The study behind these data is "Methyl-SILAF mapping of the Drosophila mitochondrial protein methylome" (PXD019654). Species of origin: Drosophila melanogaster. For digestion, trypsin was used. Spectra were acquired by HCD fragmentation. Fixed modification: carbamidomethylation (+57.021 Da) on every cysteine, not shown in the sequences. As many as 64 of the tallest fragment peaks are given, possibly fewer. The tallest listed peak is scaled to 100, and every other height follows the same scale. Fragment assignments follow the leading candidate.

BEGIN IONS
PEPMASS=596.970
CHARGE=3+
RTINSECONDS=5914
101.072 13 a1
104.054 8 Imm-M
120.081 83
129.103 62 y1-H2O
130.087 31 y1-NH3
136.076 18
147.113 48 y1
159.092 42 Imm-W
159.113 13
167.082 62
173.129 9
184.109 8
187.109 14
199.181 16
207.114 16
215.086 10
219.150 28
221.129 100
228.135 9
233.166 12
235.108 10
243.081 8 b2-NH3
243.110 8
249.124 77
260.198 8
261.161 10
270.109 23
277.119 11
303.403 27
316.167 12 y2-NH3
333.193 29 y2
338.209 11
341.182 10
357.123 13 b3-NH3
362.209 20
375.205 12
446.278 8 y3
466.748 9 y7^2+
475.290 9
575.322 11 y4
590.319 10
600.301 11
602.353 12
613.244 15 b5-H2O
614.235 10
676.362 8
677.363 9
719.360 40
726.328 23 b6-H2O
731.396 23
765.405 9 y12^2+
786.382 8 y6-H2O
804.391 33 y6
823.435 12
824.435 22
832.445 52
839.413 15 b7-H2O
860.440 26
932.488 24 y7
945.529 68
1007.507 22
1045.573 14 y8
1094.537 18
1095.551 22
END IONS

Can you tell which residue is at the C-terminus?
Lysine, written K.

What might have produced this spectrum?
{"QMNQELIKNDELWK": "99%"}
Probable second peptide in the scan: TFLIEDQSLK, charge 2, m/z 597.33; its peaks: b2 = 249.124; y2 = 260.198; b3 = 362.209; y4 = 475.290; y5 = 590.319; b6 = 719.360; y7 = 832.445; y8 = 945.529